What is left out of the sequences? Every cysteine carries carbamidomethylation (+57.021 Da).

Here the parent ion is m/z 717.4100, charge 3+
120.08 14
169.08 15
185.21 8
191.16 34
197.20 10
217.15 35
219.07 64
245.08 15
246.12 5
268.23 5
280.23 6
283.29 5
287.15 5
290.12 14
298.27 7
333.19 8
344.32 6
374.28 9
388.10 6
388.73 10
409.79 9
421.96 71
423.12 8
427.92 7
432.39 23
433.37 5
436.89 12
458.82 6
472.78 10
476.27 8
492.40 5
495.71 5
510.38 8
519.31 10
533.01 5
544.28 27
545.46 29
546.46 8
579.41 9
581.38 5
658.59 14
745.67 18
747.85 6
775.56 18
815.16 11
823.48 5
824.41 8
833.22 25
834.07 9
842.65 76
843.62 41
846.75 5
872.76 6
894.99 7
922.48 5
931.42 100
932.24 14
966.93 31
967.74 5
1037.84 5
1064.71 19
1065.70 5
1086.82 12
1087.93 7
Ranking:
1. AFAPVPRDPLPFPSLLVASR, 99%
Formula: C102H160N26O25 | Matched intensity: 66% | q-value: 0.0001 | Order not fixed by the main ion series: A1-F2, P4-V5, P6-D8, P9-L10, A18-R20
Fragment assignments: immonium F at 120.08, a2 at 191.16, b2 at 219.07, y3 at 333.19, y8^2 at 421.96, b8^2 at 427.92, y4 at 432.39, y4 isotope at 433.37, b10^2 at 533.01, y10^2 at 544.28, y5 at 545.46, y5 isotope at 546.46, b11^2 at 581.38, y6 at 658.59, y7 at 745.67, y14-18^2 at 775.56, y15^2 at 833.22, y8 at 842.65, y8 isotope at 843.62, y17^2 at 931.42, y18^2 at 966.93, b10 at 1064.71, b10 isotope at 1065.70, y10 at 1086.82, y10 isotope at 1087.93

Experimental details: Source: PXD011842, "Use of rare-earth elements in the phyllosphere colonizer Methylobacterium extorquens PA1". The analysed material came from Methylorubrum extorquens PA1. The protease used was trypsin. Fragment spectra were generated by HCD and measured on Orbitrap Fusion. MS2 resolution: low (0.5 m/z tolerance).